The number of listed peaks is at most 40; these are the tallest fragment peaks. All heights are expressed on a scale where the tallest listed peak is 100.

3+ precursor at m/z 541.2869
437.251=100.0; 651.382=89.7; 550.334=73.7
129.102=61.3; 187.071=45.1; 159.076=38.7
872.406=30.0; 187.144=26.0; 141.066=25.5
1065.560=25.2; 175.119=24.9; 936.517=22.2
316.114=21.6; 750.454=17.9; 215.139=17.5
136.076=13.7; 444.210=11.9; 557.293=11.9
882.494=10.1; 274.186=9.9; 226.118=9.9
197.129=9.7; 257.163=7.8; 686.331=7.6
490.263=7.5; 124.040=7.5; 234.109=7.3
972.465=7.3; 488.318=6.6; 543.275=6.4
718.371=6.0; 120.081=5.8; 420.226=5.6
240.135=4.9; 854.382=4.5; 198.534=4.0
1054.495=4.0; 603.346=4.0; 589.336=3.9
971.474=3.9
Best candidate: GEELKEGEVTIYVR [very strong]
PTMs: none
Mass error: +1.8 ppm
Bonds covered: 10 of 13
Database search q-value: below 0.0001
Protein: L-arabinitol 4-dehydrogenase (SMACR_01326, A0A8S8ZWD2)
Residues: 35-48
Organism: Sordaria macrospora
Measured neutral mass: 1620.839 Da
Order not fixed by the main ion series: G1-E2, L4-K5, G7-E8
Labelled peaks: 136.076 immonium Y | 159.076 a(2) | 175.119 y(1) | 187.071 b(2) | 187.144 int. TI-CO | 197.129 int. TI-H2O | 215.139 int. TI | 257.163 y(2)-NH3 | 274.186 y(2) | 316.114 b(3) | 420.226 y(3)-NH3 | 437.251 y(3) | 444.210 int. KEGE | 550.334 y(4) | 557.293 b(5) | 651.382 y(5) | 686.331 b(6) | 750.454 y(6) | 854.382 b(8)-H2O | 872.406 b(8) | 936.517 y(8) | 971.474 b(9) | 1054.495 b(10)-H2O | 1065.560 y(9)

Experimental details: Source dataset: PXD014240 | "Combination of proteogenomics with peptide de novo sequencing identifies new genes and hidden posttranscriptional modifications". The analysed material came from Sordaria macrospora. Protein cleavage by trypsin.